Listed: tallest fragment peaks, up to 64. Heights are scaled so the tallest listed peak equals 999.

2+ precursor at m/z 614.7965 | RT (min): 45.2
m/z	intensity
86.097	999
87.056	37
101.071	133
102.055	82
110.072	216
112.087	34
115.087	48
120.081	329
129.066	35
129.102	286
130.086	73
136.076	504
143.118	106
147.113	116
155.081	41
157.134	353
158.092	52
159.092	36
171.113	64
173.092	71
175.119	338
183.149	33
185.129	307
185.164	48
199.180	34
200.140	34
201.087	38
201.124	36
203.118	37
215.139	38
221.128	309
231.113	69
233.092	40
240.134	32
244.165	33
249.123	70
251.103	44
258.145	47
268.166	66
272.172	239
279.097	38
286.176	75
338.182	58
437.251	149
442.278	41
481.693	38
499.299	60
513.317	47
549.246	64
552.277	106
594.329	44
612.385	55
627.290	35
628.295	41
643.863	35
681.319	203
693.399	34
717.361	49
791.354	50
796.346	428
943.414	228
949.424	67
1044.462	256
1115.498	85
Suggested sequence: LATFDEDVYR - 99%
Modified residues: none
Chemical formula: C55H81N13O19
Precursor mass error: +1.0 ppm
Share of listed intensity explained: 68%
Backbone bonds with an ion: 9 of 9
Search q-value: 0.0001
Fragment ions:
86.097	999	immonium L/I
87.056	37	?
101.071	133	?
102.055	82	immonium E
110.072	216	?
112.087	34	immonium R-17
115.087	48	?
120.081	329	immonium F
129.066	35	?
129.102	286	?
130.086	73	?
136.076	504	immonium Y
143.118	106	?
147.113	116	?
155.081	41	internal-AT-18
157.134	353	a2
158.092	52	y1-17
159.092	36	?
171.113	64	?
173.092	71	internal-AT
175.119	338	y1
183.149	33	?
185.129	307	b2
185.164	48	?
199.180	34	?
200.140	34	?
201.087	38	?
201.124	36	?
203.118	37	?
215.139	38	?
221.128	309	internal-TF-28
231.113	69	internal-TF-18
233.092	40	?
240.134	32	?
244.165	33	?
249.123	70	internal-TF
251.103	44	?
258.145	47	?
268.166	66	b3-18
272.172	239	?
279.097	38	?
286.176	75	b3
338.182	58	y2
437.251	149	y3
442.278	41	?
481.693	38	?
499.299	60	?
513.317	47	?
549.246	64	y9-18^2
552.277	106	y4
594.329	44	?
612.385	55	?
627.290	35	?
628.295	41	?
643.863	35	?
681.319	203	y5
693.399	34	?
717.361	49	?
791.354	50	?
796.346	428	y6
943.414	228	y7
949.424	67	?
1044.462	256	y8
1115.498	85	y9

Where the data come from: The specimen is from Moorella thermoacetica ATCC 39073. Sample details: strain: ATCC 39073; material: spores; treatment: sporulation at 55 °C; medium: meat liver agar; extract: total spore protein extract. The protein sample was treated with trypsin for digestion. Mass spectrometer: Exactive Plus. Fragmentation method: HCD.